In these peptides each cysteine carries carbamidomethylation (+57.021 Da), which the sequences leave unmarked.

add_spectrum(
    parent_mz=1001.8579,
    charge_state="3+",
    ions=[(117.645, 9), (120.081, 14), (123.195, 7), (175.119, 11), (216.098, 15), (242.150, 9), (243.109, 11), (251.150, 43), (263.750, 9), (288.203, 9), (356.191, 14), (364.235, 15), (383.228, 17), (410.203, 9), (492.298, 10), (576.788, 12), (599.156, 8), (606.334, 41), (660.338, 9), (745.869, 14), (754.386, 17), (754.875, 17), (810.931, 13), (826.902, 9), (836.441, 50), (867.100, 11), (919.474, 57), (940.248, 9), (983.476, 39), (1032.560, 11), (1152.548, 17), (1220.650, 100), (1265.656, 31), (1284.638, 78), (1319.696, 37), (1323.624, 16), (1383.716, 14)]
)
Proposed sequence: LHIQNPSFSQINQLVSTIM(+15.99)SASTTTLR (prob. 99%)
Precursor error: +0.8 ppm
Intensity explained: 77%
Cleavages seen: 13 of 26
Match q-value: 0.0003
Residues the ladder does not order: L1-H2, P6-Q10, N12-Q13, S16-I18, S20-T25
Fragment assignments:
y1	175.119
y2	288.203
y8	836.441
y9	983.476
y12	1284.638
y13	1383.716
b2	251.150
b3	364.235
b4	492.298
b5	606.334
b10++	576.788
b11	1265.656
b13++	754.386
b14++	810.931
y12-CH4SO	1220.650
b8-H2O	919.474
b13-NH3++	745.869
int SQ	216.098
int IQ	242.150
int QN	243.109
int IQN	356.191
int PSFSQI	660.338
imm F	120.081

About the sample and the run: Species sampled: Homo sapiens. The sample: strain: MCF7; material: whole cell lysate; extract: affinity pull-down on immobilised UNC0965 (biotinylated UNC0638). Digested with trypsin. Analysis was carried out on Q Exactive. Charge deconvolution was applied to those fragments whose charge was readable.